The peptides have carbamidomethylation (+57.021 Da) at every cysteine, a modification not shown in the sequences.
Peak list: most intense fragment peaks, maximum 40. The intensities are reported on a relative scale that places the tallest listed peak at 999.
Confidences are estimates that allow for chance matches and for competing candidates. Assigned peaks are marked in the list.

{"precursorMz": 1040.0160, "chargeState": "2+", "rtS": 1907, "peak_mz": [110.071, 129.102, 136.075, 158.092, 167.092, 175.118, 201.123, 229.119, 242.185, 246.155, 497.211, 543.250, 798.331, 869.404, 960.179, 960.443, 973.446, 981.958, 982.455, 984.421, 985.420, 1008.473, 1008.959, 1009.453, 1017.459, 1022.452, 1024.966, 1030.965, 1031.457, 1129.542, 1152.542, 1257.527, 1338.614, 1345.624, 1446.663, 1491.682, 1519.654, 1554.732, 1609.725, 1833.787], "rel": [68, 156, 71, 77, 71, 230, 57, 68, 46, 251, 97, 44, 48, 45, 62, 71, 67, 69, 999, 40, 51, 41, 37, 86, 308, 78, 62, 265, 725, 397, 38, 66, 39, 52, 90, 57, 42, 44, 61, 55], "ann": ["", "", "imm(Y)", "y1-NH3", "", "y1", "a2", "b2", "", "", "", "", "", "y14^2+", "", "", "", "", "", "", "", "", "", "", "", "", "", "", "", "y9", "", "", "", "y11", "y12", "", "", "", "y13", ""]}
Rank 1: EVIKYTTDPETEQELQR
Probability: 90%
Other possibilities: none
Molecular formula: C89H143N23O34
Calculated monoisotopic mass: 2078.0168 Da
Bond coverage: 7 of 16
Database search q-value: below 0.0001
Neutral mass: 2078.017 Da
Stretches of unproven order: E1-V2, T7-D8, P9-Q16

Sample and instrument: Material from Mus musculus was analysed. Sample details: material: keratinocytes; genotype: Cre-inducible TurboID-MAP3K1 transgenic. The protease used was trypsin. The instrument was Orbitrap Eclipse, and the fragmentation method was HCD.